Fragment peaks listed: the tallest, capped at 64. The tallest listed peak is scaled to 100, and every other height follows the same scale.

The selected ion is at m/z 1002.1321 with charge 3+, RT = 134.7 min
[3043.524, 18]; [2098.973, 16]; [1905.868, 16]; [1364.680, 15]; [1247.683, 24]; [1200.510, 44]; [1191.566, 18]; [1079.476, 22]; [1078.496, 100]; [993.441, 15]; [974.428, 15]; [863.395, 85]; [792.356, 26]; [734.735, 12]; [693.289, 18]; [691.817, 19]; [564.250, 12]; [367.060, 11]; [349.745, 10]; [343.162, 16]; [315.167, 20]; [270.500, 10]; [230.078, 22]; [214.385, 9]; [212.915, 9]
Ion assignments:
ion	m/z
b3	230.08
a4	315.17
b4	343.16
y4	564.25
y5	693.29
y6	792.36
y7	863.40
y8-NH3	974.43
b10	993.44
y9	1078.50
y10	1191.57
Best hit: DGGLPEESAHVSSFEVTALSQAVEEMER
Conf.: fairly confident, 90%
Matched intensity: 60%
Bonds covered: 9 of 27
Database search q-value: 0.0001
Protein's organism: Mus musculus
Neutral mass: 3003.374 Da
Order not shown by the fragments: D1-G3, P5-H10, V11-A18, S20-Q21, E25-R28

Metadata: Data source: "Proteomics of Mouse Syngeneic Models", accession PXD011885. The sample was taken from Mus musculus. Lysis in 100 mM sodium carbonate; 20,000 g pellet as membrane fraction solubilised in RIPA; FASP digestion with trypsin/LysC; nano-LC C18 EASY-Spray column on Q Exactive, label-free (LFQ). Recorded for this sample: strain: MC38; tumor type: colorectal cancer; extract: membrane-enriched fraction. The digest was prepared with trypsin. Tandem mass spectra were obtained on Q Exactive by means of HCD fragmentation.